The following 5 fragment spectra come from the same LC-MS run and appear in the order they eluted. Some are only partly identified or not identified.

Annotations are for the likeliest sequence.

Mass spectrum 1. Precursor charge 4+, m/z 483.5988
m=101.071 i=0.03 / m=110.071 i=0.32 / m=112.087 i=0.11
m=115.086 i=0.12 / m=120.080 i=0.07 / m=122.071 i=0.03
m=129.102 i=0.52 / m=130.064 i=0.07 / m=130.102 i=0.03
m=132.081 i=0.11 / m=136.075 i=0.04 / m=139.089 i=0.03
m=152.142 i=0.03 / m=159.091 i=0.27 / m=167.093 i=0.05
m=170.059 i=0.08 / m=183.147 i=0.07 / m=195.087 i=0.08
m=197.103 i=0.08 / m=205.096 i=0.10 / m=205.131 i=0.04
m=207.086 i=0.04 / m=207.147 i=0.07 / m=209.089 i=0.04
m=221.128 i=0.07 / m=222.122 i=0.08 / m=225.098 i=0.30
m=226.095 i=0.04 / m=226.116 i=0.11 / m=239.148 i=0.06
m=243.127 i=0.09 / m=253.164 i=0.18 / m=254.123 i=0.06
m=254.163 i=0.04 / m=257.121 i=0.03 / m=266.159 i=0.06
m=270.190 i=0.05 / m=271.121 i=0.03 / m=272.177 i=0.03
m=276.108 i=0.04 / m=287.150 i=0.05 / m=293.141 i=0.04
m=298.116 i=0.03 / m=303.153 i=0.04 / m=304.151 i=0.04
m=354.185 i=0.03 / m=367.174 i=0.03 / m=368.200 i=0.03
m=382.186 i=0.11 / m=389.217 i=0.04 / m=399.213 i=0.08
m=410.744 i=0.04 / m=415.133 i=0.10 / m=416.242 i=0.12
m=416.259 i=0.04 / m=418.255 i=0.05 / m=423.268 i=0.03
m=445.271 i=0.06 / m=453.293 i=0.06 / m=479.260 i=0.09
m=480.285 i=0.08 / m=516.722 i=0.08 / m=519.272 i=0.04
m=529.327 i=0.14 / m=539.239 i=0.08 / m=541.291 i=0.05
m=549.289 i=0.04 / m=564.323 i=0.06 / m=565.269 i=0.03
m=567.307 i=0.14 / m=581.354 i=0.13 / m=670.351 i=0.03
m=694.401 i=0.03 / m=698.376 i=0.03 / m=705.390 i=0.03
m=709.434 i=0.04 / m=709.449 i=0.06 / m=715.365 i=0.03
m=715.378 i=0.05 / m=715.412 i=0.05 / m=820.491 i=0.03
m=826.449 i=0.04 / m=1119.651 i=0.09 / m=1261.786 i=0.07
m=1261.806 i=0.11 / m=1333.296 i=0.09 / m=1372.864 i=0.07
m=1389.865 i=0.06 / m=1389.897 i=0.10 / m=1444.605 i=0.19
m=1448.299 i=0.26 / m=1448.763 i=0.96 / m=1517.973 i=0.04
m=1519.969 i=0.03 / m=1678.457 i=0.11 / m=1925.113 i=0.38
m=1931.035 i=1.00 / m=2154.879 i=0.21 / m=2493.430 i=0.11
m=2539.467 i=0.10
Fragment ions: none made
Best hit: unknown
Measured neutral mass: 1930.366 Da

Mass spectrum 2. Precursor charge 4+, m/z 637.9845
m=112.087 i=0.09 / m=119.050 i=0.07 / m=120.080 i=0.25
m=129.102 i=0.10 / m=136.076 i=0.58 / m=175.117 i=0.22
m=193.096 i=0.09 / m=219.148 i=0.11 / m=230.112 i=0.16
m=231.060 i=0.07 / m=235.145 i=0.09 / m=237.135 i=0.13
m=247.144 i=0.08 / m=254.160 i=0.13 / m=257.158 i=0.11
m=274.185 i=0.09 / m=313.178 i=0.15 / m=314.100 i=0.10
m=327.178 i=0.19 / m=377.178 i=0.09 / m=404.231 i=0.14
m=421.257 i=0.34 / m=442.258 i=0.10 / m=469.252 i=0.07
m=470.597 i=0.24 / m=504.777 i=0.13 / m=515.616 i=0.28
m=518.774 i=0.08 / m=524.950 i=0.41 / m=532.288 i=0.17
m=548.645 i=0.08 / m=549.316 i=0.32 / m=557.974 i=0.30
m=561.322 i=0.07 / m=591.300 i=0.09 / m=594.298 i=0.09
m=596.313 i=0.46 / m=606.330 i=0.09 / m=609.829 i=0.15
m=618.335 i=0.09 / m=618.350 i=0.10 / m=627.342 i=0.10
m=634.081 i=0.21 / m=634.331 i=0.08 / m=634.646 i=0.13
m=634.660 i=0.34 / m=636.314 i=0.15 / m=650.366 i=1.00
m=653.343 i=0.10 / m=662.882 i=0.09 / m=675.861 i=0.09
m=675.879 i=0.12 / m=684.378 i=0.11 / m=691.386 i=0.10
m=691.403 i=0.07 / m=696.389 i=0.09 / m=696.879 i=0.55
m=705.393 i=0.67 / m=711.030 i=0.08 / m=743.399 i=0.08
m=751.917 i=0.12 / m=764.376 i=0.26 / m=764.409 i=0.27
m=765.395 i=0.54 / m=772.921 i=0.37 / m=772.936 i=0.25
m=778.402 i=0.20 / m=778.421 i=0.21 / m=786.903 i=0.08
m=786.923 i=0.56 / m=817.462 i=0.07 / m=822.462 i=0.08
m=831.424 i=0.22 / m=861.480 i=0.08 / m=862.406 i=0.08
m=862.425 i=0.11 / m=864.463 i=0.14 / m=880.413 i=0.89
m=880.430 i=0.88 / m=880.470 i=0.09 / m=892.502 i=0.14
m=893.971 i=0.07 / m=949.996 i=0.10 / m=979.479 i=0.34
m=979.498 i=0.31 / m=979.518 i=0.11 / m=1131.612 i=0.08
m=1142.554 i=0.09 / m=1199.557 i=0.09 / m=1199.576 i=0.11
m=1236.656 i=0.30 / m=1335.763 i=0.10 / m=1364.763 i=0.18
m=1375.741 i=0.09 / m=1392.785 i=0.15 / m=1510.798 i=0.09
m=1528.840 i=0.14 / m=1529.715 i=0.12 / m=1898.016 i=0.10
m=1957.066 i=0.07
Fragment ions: none made
Best hit: not identified
Measured neutral mass: 2547.909 Da
Seems to contain ions of: RPGRGEPRFISVGYVDDTQFVR, charge 4, m/z 638.59; its peaks: y1 175.117, b2 254.160, y2 274.185, y3 421.257, y4 549.316, y5 650.366, b6 653.343, y6 765.395, y7 880.413, y8 979.479, y9 1142.554, y10 1199.576

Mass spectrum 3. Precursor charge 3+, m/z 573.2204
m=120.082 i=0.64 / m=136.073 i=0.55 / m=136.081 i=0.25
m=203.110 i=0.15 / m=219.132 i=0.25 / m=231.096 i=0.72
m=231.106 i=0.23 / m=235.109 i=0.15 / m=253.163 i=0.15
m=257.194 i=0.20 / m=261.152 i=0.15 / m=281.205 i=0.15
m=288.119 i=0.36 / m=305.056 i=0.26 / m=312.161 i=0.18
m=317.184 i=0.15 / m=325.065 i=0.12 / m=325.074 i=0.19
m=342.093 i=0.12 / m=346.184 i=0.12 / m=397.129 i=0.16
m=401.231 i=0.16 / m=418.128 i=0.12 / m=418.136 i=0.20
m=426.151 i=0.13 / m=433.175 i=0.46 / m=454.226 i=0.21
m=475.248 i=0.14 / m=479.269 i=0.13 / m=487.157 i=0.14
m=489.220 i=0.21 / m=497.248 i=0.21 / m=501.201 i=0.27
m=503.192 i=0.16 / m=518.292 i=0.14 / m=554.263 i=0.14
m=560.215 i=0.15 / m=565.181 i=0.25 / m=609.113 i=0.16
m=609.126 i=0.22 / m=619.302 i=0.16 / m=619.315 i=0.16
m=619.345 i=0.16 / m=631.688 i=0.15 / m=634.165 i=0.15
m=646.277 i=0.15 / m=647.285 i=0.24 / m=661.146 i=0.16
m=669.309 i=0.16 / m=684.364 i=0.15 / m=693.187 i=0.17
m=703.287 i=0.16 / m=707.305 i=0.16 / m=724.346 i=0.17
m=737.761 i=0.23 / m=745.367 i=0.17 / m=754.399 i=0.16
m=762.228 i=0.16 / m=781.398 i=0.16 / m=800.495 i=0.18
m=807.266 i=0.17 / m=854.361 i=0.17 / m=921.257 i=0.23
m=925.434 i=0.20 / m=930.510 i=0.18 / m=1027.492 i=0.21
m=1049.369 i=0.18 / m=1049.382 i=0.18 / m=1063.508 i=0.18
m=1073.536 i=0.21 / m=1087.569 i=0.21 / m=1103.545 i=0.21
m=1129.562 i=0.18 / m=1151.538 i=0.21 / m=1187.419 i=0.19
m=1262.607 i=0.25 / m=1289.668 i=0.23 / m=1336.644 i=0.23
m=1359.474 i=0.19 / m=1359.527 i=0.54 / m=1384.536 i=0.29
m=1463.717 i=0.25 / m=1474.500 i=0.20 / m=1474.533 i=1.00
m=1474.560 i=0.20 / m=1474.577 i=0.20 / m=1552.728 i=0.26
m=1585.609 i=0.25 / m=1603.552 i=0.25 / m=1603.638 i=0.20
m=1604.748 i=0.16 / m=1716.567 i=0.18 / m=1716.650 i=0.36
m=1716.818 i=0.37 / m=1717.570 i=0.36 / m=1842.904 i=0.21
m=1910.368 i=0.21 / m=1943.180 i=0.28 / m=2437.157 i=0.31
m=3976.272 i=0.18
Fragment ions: none made
Best hit: no reliable match
Measured neutral mass: 1716.639 Da

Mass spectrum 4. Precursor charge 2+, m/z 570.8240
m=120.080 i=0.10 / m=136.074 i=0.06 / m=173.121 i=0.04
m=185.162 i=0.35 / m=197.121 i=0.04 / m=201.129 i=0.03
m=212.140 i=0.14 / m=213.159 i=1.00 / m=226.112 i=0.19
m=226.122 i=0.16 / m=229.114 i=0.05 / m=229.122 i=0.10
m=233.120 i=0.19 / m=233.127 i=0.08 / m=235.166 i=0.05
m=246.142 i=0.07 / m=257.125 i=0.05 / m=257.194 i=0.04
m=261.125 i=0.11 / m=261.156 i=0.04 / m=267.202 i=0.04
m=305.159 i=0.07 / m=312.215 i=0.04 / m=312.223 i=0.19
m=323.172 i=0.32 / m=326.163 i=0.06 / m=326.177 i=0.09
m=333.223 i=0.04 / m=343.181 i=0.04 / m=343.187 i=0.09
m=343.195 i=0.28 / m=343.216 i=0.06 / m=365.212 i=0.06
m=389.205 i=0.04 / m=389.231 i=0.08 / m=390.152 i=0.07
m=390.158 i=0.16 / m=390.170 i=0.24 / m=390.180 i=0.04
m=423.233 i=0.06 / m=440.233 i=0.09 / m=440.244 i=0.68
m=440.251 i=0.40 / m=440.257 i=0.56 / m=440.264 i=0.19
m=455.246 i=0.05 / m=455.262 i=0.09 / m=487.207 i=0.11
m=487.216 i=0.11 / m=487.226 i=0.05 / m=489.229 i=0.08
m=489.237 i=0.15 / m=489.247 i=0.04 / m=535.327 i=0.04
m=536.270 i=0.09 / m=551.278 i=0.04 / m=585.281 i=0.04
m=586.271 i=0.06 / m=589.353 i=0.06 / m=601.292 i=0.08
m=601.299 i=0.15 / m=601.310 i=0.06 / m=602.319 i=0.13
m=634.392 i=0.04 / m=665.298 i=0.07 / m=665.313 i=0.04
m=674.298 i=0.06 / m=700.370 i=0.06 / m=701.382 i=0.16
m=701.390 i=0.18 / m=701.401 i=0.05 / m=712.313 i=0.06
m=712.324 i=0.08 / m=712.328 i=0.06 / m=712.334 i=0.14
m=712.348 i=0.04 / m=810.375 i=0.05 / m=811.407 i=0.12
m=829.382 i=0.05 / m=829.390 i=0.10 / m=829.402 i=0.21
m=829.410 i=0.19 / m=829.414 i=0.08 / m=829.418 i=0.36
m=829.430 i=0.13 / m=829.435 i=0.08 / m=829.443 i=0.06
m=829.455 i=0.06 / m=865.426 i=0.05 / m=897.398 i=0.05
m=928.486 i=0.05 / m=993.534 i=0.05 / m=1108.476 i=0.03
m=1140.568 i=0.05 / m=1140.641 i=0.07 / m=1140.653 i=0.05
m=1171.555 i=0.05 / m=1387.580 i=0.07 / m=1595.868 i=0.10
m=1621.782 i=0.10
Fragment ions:
246.142	y2 +QV
343.195	y3 +P
440.251	y4 +P
829.410	y7 +PYE
928.486	y8 +V
213.159	b2 +VL
312.223	b3 +V
701.390	b6 +PYE
229.122	y2-NH3
326.177	y3-NH3
423.233	y4-NH3
551.278	y5-H2O
811.407	y7-H2O
185.162	a2
1140.641	prec
323.172	int(PPQ)
390.170	int(PYE)
487.216	int(PYEP)
489.237	int(VPYE)
712.328	int(PYEPPQ)
136.074	imm. Y
Best hit: VLVPYEPPQV 90%
Error: +9.4 ppm
Matched intensity: 36%
Measured neutral mass: 1139.633 Da

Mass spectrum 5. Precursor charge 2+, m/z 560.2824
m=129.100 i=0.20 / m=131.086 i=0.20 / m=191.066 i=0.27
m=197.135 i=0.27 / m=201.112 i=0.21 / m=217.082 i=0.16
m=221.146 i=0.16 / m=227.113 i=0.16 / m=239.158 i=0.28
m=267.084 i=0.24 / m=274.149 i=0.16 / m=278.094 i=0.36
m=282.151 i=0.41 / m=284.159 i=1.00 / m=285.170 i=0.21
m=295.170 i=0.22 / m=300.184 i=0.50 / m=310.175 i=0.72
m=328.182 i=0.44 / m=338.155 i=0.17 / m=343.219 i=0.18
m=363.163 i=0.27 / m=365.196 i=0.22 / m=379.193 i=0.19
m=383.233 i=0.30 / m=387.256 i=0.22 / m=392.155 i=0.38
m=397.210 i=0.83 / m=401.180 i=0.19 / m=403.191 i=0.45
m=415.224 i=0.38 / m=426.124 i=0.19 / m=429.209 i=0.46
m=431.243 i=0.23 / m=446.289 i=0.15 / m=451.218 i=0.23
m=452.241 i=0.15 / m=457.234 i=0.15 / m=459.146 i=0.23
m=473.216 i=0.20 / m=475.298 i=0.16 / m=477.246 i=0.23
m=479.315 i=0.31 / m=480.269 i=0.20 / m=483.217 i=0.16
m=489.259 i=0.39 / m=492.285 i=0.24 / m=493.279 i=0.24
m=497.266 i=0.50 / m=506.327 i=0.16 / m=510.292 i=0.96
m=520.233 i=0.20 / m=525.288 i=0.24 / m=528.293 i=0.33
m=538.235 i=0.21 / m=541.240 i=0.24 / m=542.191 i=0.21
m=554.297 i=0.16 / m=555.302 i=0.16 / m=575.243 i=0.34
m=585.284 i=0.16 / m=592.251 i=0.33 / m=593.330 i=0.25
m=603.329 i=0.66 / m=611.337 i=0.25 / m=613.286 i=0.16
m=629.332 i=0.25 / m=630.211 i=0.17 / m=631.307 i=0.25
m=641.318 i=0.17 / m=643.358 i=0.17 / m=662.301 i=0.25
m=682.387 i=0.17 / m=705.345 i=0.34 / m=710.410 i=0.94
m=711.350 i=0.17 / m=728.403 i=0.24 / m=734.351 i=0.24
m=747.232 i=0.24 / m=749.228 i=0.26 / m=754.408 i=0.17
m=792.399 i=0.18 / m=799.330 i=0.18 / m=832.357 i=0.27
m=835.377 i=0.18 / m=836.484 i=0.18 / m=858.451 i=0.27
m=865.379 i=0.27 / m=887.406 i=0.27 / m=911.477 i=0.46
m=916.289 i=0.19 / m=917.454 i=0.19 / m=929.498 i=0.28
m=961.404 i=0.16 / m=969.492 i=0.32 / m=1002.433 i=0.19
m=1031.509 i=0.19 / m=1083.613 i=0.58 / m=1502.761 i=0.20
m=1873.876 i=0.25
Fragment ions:
191.066	y2 +GD
278.094	y3 +S
392.155	y4 +N
592.251	y6 +TV
705.345	y7 +L
792.399	y8 +S
328.182	b3 +[Acetyl]-ATL
415.224	b4 +S
528.293	b5 +L
629.332	b6 +T
728.403	b7 +V
929.498	b9 +NS
473.216	y5-H2O
575.243	y6-NH3
310.175	b3-H2O
397.210	b4-H2O
510.292	b5-H2O
611.337	b6-H2O
710.410	b7-H2O
911.477	b9-H2O
969.492	b10-NH3
300.184	a3
Best hit: [Acetyl]-ATLSLTVNSGD 90%
Error: +4.2 ppm
Matched intensity: 33%
Measured neutral mass: 1118.550 Da

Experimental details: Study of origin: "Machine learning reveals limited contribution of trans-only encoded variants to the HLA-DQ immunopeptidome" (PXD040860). Species of origin: Homo sapiens. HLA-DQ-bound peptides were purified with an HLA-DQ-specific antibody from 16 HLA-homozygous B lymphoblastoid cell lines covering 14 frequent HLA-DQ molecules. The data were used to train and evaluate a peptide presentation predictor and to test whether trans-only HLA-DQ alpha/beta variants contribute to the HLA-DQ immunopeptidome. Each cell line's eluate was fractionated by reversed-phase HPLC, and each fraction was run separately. Sample details: run type: fraction series; strain: IHW09061; material: HLA-homozygous B lymphoblastoid cells; medium: RPMI with 15% fetal bovine serum and sodium pyruvate; extract: HLA-DQ-bound peptides (SPVL3 antibody affinity eluate); fraction: RP-HPLC fraction 22. Undigested sample; no protease applied. The data come from TripleTOF 5600.